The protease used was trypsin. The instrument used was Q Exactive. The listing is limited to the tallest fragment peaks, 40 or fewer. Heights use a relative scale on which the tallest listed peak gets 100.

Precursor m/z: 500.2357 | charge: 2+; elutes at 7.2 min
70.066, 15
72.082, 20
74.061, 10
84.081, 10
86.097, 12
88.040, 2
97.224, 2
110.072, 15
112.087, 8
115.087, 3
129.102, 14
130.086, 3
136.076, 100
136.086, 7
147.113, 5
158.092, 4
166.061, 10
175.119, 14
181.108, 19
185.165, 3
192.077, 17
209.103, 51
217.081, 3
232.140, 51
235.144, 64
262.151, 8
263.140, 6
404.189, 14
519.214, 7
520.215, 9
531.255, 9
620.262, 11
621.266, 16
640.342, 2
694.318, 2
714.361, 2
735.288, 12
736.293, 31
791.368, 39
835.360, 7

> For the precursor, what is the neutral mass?
Neutral mass = 2 × (m/z − 1.00728) = 998.457 Da.

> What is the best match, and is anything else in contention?
AHPYPSDGR (99%)

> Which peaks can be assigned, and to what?
imm(Y) = 136.076 | b2 = 209.103 | y2 = 232.140 | y7 = 791.368 | a2 = 181.108 | imm(H) = 110.072 | imm(P) = 70.066 | y1 = 175.119 | y5 = 531.255 | imm(R-NH3) = 112.087 | y1-NH3 = 158.092 | imm(D) = 88.040 | y6 = 694.318

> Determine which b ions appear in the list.
b2.

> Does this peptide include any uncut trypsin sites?
There are none.

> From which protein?
WD domain G-beta repeat protein (MXAN_1658, Q1DBR3), residues 364 to 372.

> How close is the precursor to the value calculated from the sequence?
With a calculated m/z of 500.2358, the error comes to -0.1 ppm.